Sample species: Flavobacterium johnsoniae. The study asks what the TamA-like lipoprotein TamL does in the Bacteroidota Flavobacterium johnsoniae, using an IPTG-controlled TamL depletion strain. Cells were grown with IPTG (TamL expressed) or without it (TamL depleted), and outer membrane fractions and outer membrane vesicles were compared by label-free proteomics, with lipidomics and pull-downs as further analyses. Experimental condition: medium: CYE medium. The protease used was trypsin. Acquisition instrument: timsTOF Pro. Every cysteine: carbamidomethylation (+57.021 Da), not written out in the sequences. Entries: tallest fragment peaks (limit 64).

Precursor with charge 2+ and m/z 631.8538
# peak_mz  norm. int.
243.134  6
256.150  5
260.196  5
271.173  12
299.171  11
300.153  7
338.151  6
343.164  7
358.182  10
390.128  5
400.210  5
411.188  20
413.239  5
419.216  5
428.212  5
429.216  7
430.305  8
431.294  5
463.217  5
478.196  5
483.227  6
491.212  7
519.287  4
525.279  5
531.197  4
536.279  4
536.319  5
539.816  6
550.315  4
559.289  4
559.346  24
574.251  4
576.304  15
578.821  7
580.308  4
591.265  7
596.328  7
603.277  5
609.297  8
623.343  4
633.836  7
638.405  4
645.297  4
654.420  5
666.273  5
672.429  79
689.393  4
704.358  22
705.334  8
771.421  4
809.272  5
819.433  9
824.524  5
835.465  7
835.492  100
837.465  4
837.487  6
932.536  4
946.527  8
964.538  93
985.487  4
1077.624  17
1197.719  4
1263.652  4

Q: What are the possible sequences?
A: {"ANIEYLEGLIK": "very strong"}

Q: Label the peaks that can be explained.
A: 243.134 IE internal | 260.196 y2 | 271.173 a3 | 299.171 b3 | 300.153 LEG internal | 411.188 b4-NH3 | 413.239 LEGL internal | 428.212 b4 | 430.305 y4 | 463.217 YLEG internal | 559.346 y5 | 574.251 b5-NH3 | 596.328 y10 2+ | 623.343 p-NH3 2+ | 654.420 y6-H2O | 672.429 y6 | 704.358 b6 | 835.492 y7 | 946.527 y8-H2O | 964.538 y8 | 985.487 b9-H2O | 1077.624 y9

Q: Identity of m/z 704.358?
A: The signal at m/z 704.358 is annotated b6: the first 6 residues (ANIEYL), charge 1+.

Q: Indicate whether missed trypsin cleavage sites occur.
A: Missed cleavages: none.

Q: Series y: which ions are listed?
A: y2, y4, y5, y6, y7, y8, y9 and y10.